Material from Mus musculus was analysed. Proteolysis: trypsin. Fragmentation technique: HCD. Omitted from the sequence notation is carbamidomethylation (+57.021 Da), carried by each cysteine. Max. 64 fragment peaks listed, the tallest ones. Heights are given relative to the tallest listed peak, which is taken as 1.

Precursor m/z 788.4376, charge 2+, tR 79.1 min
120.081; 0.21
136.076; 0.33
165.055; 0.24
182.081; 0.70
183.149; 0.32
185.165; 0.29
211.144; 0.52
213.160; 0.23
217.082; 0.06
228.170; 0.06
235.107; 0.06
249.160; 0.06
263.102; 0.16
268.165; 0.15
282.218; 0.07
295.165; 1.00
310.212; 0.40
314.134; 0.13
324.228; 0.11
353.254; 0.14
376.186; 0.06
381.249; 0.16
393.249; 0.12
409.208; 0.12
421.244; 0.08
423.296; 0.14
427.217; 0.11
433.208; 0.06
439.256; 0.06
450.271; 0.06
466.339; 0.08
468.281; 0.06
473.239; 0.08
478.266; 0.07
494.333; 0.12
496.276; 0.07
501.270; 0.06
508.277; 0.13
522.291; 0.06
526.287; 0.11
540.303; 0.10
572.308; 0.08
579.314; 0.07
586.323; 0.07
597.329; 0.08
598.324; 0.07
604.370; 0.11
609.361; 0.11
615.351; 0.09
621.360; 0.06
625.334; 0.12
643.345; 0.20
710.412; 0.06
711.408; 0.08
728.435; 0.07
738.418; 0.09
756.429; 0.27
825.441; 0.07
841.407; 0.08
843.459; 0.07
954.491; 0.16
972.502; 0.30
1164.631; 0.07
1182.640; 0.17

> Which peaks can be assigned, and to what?
y1 +Y	182.081
y2 +L	295.165
y5 +PLV	604.370
b2 +FD	263.102
b3 +L	376.186
b4 +G	433.208
b6 +PL	643.345
b7 +L	756.429
b8 +S	843.459
b9 +E	972.502
b11 +PL	1182.640
b6-H2O	625.334
b7-H2O	738.418
b9-H2O	954.491
b11-H2O	1164.631
a2	235.107
a6	615.351
a7	728.435
int(PL-CO)	183.149
int(LV-CO)	185.165
int(PL)	211.144
int(LV)	213.160
int(SE)	217.082
int(LGP)	268.165
int(PLV)	310.212
int(SEP)	314.134
int(PLL)	324.228
int(LGPL)	381.249
int(PLVL)	423.296
int(LSEP)	427.217
int(EPLV)	439.256
int(PLLSE)	540.303
immonium F	120.081
immonium Y	136.076

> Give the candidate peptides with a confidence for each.
FDLGPLLSEPLVLY
Certainty: confident, 99%

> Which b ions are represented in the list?
b2, b3, b4, b6, b7, b8, b9 and b11.